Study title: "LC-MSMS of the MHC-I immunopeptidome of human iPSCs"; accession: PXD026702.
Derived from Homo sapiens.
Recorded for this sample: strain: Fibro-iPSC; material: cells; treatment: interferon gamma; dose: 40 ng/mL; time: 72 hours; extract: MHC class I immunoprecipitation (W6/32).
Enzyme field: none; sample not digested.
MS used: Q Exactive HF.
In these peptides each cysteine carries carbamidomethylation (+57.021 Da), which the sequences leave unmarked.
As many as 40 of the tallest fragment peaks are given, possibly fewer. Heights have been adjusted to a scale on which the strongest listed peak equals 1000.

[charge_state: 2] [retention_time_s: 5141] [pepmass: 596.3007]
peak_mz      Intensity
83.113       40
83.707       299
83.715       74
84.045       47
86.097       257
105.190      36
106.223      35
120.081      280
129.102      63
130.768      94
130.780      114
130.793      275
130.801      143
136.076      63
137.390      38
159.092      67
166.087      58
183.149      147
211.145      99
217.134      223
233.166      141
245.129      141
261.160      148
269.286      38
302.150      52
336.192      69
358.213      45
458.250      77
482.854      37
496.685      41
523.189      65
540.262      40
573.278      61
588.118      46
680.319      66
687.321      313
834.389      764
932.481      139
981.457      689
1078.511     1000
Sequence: LPFFNDRPW [0.99]
PTMs: none
Elemental formula: C59H78N14O13
Calculated mass: 1190.5873 Da
Share of listed intensity explained: 66%
Cleavages seen: 7 of 8
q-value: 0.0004
Order not shown by the fragments: P8-W9
Peaks accounted for: 86.097 [immonium L/I], 120.081 [immonium F], 159.092 [immonium W], 183.149 [a2], 211.145 [b2], 217.134 [int(PF-CO)], 245.129 [int(PF)], 302.150 [y2], 358.213 [b3], 458.250 [y3], 573.278 [y4], 687.321 [y5], 834.389 [y6], 981.457 [y7], 1078.511 [y8]